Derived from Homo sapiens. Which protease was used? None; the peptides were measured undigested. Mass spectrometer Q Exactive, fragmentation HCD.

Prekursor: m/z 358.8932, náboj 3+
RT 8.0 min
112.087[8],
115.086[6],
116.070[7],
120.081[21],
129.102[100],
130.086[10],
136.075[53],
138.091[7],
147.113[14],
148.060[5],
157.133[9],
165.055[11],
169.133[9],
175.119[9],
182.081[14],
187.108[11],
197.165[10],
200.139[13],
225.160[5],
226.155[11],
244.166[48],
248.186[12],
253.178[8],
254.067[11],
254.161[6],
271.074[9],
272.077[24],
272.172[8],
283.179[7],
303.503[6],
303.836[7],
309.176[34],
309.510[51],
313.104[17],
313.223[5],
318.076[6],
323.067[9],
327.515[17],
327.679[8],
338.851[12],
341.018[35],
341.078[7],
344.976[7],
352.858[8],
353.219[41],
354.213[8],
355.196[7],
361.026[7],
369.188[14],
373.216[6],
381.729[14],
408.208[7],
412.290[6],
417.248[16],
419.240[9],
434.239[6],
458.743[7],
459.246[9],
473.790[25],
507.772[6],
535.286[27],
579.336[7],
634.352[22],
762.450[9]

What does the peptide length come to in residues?
Its length is 9 residues.

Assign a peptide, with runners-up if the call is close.
KLAKVYQPK [99%]

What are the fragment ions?
y1: 147.11
y2: 244.17
y4: 535.29
y5: 634.35
y6: 762.45
y6++: 381.73
y7++: 417.25
y8++: 473.79
b3: 313.22
y1-H2O: 129.10
y1-NH3: 130.09
y2-H2O: 226.16
y3-H2O: 354.21
y3-NH3: 355.20
y6-NH3++: 373.22
b2-NH3: 225.16
prec-NH3+++: 353.22
internal-LAKV: 412.29
imm. Y: 136.08

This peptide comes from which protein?
Protein FAM98A (FAM98A, Q8NCA5), residues 245 to 253.